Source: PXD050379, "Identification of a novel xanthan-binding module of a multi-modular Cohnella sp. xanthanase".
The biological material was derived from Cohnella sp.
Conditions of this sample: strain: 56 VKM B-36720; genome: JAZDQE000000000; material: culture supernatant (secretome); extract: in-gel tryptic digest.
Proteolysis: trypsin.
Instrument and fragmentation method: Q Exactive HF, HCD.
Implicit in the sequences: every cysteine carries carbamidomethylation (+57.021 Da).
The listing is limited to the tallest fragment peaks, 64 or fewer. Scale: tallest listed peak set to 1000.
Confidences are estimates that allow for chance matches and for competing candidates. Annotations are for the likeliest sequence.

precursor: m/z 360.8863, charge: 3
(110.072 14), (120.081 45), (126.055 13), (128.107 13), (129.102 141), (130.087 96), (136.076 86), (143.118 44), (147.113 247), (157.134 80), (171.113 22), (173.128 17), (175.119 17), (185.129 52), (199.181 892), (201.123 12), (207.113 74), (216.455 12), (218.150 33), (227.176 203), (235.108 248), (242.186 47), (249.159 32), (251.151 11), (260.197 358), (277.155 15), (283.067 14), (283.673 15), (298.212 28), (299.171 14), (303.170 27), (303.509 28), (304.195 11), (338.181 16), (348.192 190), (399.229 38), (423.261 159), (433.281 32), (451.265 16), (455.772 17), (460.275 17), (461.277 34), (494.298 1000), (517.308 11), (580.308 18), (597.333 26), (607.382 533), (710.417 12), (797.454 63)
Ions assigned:
m/z 110.072: Imm-H
m/z 129.102: y_1-H2O
m/z 130.087: y_1-NH3
m/z 143.118: a_2
m/z 147.113: y_1
m/z 171.113: b_2
m/z 201.123: y_2-NH3
m/z 218.150: y_2
m/z 299.171: y_5²⁺
m/z 399.229: y_7²⁺
m/z 455.772: y_8²⁺
m/z 460.275: y_4
m/z 580.308: y_5-NH3
m/z 597.333: y_5
m/z 710.417: y_6
m/z 797.454: y_7
ID: VAISLHLEAK 90%
Mods: none
Calculated monoisotopic mass: 1079.6339 Da
Cleavages seen: 7 of 9
Measured neutral mass: 1079.637 Da